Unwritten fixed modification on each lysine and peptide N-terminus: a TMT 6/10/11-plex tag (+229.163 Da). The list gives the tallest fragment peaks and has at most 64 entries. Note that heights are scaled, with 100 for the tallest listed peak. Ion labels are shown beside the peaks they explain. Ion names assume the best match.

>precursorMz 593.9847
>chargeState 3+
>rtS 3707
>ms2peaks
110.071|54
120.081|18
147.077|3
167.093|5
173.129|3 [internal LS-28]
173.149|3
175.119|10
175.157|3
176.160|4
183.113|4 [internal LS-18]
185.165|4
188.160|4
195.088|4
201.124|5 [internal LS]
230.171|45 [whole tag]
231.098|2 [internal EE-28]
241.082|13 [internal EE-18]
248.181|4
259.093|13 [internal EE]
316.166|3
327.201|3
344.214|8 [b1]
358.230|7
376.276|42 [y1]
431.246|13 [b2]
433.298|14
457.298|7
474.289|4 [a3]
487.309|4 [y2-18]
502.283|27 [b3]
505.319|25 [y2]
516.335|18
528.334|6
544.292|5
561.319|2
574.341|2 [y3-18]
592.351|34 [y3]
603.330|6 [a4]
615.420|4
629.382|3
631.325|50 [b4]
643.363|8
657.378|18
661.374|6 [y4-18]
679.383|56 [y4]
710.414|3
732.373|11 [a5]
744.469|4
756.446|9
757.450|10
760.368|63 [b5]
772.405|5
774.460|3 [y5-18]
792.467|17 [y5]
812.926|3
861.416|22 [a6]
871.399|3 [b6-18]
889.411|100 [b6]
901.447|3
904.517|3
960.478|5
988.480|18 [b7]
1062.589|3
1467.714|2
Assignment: NSAEEEVLSSEK
How sure: 0.99
PTMs: only the fixed ones | Theoretical neutral mass: 1778.9304 Da | Bond coverage: 11 of 11 | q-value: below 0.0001 | From protein: PHD finger protein 14 (PHF14, O94880) | Residues: 83-94 | Species: Homo sapiens | Measured neutral mass: 1778.932 Da | Order taken from the database: none

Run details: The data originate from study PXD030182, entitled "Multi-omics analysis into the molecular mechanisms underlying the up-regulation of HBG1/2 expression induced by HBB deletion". Species sampled: Homo sapiens. Sample details: strain: HUDEP2; material: cells; mixed conditions: wild type and HBB knockout. enzyme=trypsin. Instrument: LTQ Orbitrap (fragmentation by HCD).